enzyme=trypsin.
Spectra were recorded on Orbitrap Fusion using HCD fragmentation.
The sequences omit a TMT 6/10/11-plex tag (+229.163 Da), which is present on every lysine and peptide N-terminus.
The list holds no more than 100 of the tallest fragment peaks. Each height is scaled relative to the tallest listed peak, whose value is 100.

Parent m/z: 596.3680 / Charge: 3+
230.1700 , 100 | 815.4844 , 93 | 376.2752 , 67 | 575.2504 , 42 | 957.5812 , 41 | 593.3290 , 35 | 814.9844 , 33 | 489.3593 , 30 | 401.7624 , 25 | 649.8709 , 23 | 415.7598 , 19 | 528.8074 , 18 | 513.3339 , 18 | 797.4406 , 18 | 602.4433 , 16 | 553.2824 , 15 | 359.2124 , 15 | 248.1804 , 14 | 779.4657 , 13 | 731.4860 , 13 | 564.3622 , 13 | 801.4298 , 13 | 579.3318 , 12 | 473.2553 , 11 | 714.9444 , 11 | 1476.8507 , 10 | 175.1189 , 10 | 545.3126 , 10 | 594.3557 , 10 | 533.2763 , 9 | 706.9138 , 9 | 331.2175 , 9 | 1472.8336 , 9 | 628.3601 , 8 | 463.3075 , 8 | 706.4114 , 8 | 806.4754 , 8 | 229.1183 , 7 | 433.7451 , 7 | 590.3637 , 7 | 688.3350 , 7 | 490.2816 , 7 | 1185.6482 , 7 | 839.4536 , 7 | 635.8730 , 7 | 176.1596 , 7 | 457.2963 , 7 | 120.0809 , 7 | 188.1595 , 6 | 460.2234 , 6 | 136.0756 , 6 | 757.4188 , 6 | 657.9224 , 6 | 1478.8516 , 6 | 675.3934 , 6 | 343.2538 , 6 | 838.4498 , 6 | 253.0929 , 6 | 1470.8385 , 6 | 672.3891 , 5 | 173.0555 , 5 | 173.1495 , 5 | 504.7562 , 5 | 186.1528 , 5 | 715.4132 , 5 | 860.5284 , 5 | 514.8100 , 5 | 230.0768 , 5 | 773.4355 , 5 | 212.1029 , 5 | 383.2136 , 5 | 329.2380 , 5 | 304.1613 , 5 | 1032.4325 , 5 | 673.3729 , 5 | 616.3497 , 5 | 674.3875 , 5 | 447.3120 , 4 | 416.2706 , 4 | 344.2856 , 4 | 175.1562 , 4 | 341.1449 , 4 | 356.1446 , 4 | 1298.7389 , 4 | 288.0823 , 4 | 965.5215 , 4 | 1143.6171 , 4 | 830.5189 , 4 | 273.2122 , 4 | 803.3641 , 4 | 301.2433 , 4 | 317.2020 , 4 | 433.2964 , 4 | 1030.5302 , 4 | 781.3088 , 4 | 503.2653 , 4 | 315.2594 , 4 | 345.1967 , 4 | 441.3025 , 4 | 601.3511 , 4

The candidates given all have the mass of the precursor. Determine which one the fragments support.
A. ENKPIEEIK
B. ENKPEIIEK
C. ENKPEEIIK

Option: C; peptide: ENKPEEIIK.

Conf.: confident
Fragment ions: 230.1700: tag ion, 331.2175: a(1), 356.1446: internal-PEE, 359.2124: b(1), 376.2752: y(1), 415.7598: b(3)²⁺, 473.2553: b(2), 489.3593: y(2), 528.8074: b(5)²⁺, 590.3637: precursor-H2O³⁺, 593.3290: b(6)²⁺, 602.4433: y(3), 649.8709: b(7)²⁺, 657.9224: y(7)²⁺, 706.4114: b(8)²⁺, 706.9138: b(8)²⁺ iso1, 714.9444: y(8)²⁺, 731.4860: y(4), 830.5189: b(3), 860.5284: y(5), 957.5812: y(6), 1185.6482: b(6), 1298.7389: b(7)
Probably co-isolated: NLHYHVPGIFHAR, 3+, precursor 597.33. Ions: 175.1189: y(1), 383.2136: y(3), 457.2963: b(2), 594.3557: b(3), 757.4188: b(4), 797.4406: y(7)